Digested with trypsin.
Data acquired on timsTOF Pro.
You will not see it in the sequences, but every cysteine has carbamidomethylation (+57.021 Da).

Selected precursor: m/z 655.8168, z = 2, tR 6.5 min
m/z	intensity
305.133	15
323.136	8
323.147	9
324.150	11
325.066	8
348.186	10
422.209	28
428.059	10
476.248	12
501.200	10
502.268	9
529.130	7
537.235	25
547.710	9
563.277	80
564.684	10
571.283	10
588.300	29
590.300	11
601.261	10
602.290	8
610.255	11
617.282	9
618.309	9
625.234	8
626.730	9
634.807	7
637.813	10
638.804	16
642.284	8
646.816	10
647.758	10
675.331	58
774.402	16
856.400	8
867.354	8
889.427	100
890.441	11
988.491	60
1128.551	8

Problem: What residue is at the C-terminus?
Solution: R, arginine.

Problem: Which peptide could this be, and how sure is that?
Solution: GQHVDVSPTSQR, probability 0.99

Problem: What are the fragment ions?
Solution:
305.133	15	b3-H2O
323.136	8	?
323.147	9	b3
324.150	11	?
325.066	8	?
348.186	10	?
422.209	28	b4
428.059	10	?
476.248	12	?
501.200	10	?
502.268	9	?
529.130	7	?
537.235	25	b5
547.710	9	?
563.277	80	y10++
564.684	10	?
571.283	10	y5-NH3
588.300	29	y5
590.300	11	?
601.261	10	?
602.290	8	?
610.255	11	?
617.282	9	?
618.309	9	y11-H2O++
625.234	8	?
626.730	9	?
634.807	7	?
637.813	10	?
638.804	16	?
642.284	8	?
646.816	10	p-H2O++
647.758	10	?
675.331	58	y6
774.402	16	y7
856.400	8	?
867.354	8	?
889.427	100	y8
890.441	11	?
988.491	60	y9
1128.551	8	?

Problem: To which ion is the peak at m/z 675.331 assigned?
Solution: The identity of the m/z 675.331 peak is y6: the last 6 residues (SPTSQR), charge 1+.

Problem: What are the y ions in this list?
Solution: y5, y6, y7, y8, y9 and y10.

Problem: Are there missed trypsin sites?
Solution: None were missed.